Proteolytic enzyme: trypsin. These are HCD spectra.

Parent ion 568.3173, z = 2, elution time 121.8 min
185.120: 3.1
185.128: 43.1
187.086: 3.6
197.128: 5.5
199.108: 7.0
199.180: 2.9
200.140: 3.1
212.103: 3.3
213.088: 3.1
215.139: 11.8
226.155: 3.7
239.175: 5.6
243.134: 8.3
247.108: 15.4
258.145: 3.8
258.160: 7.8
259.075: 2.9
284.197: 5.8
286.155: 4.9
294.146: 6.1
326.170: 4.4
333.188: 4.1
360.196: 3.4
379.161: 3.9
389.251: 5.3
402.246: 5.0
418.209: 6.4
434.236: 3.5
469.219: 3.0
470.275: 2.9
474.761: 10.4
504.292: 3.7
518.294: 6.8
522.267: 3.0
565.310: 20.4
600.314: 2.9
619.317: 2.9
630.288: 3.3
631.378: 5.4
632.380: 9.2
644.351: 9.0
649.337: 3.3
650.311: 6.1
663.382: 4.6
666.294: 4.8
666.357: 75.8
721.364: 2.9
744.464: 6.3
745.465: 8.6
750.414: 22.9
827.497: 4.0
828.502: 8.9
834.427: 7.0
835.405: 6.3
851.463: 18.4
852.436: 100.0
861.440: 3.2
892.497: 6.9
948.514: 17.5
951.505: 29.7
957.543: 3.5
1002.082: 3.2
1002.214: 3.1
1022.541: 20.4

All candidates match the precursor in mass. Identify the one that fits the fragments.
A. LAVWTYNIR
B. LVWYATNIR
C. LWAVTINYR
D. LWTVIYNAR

A, sequence LAVWTYNIR. Ion types: b and y; matched: 9 for A, 2 for B, 4 for C and 2 for D.

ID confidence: very high, 99%
Annotation:
mz,ion
185.128,b2
258.160,VW-CO internal
284.197,b3
286.155,VW internal
379.161,TYN internal
402.246,y3
418.209,y6-NH3²⁺
470.275,b4
565.310,y4
649.337,y5-NH3
666.357,y5
834.427,y6-H2O
835.405,y6-NH3
852.436,y6
951.505,y7
1022.541,y8
Another precursor seems to contribute: GMPTSFLIDR [z=2] - y5 663.382, y6 750.414, y7 851.463, y8 948.514